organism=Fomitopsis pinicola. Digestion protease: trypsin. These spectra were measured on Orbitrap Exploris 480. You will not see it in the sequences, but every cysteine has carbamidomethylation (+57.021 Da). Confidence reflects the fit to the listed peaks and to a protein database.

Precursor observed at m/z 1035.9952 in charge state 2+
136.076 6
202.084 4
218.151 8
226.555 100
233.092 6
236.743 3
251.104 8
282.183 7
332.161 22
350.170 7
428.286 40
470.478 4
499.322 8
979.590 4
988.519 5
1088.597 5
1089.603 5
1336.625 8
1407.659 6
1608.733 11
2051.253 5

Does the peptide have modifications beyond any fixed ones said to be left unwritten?
Yes (deamidation on N12).

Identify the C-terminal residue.
Lysine, written K.

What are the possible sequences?
YSVISNASCTTN(+0.98)CLAPLAK - 0.95

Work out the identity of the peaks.
136.08 is imm. Y | 202.08 is int. SN | 218.15 is y2 | 233.09 is b2-H2O | 251.10 is b2 | 282.18 is int. LAP | 332.16 is b3-H2O | 350.17 is b3 | 428.29 is y4 | 499.32 is y5 | 988.52 is y9 | 1336.63 is y12 | 1407.66 is y13 | 1608.73 is y15

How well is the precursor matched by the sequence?
Theory gives m/z 1035.9954; the error is then -0.2 ppm.